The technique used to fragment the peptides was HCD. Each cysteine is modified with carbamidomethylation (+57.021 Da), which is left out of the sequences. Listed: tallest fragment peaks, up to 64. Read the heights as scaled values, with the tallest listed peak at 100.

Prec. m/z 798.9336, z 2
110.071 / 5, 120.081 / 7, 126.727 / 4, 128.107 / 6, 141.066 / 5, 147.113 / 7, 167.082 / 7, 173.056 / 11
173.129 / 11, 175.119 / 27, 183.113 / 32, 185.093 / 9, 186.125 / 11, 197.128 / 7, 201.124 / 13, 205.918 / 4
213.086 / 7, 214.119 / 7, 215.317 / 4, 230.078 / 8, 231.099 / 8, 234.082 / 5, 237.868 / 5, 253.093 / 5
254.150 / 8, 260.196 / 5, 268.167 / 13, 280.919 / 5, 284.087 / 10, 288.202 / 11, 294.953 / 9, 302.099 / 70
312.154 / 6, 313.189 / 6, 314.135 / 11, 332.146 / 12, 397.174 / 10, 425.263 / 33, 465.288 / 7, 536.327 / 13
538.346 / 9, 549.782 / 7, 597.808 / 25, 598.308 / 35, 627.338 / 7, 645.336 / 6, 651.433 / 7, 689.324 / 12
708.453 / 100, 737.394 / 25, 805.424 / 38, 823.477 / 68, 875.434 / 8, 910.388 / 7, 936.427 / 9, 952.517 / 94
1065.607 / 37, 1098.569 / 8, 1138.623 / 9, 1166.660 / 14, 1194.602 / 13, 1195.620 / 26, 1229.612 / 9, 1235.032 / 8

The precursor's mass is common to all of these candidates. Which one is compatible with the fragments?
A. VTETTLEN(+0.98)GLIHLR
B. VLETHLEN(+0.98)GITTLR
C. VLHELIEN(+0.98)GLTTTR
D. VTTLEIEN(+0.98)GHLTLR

A: VTETTLEN(+0.98)GLIHLR.

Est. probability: 0.99
Fragment annotation: 708.453 (y6); 952.517 (y8); 302.099 (int. EN(+0.98)G); 823.477 (y7); 1065.607 (y9); 425.263 (y3); 183.113 (b2-H2O); 175.119 (y1); 1166.660 (y10); 201.124 (b2); 332.146 (int. TET); 314.135 (int. TET-H2O); 173.129 (a2); 173.056 (int. N(+0.98)G); 288.202 (y2); 284.087 (int. EN(+0.98)G-H2O); 538.346 (y4); 231.099 (int. TE); 651.433 (y5); 627.338 (b6-H2O); 213.086 (int. TE-H2O); 645.336 (b6); 312.154 (b3-H2O); 110.071 (H immonium)